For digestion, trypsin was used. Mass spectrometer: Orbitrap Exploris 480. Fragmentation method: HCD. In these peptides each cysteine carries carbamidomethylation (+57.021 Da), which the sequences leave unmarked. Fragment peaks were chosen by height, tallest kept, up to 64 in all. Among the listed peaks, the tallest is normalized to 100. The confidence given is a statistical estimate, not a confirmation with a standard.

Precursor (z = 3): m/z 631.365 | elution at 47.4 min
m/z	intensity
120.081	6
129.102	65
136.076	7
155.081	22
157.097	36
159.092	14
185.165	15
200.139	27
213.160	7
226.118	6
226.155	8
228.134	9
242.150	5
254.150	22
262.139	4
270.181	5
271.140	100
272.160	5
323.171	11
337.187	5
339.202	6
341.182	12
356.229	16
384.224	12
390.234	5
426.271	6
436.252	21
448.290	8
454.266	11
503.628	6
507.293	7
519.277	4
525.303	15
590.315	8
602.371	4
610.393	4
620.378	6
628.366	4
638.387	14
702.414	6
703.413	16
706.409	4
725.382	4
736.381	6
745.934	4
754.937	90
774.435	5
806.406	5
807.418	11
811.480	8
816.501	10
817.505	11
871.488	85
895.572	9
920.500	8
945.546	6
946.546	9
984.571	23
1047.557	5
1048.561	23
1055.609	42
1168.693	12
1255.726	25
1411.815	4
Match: GVNLPGVSIALPALAEKDK
Probability: 0.99
Modifications: none
Formula: C85H146N22O26
Matched intensity: 73%
Backbone bonds with an ion: 14 of 18
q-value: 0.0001
Measured neutral mass: 1891.073 Da
Peak identities:
- 129.102: a2
- 155.081: int PG
- 157.097: b2
- 200.139: int NL-CO
- 228.134: int NL
- 254.150: int PGV
- 262.139: y2
- 271.140: b3
- 272.160: int SIA
- 341.182: int PGVS
- 356.229: a4
- 384.224: b4
- 390.234: y3
- 436.252: y8++
- 454.266: int PGVSI
- 519.277: y4
- 525.303: int PGVSIA
- 590.315: y5
- 628.366: y12++
- 706.409: y14++
- 745.934: y15-H2O++
- 754.937: y15++
- 774.435: y7
- 811.480: y16++
- 871.488: y8
- 946.546: parent++
- 984.571: y9
- 1055.609: y10
- 1168.693: y11
- 1255.726: y12
- 1411.815: y14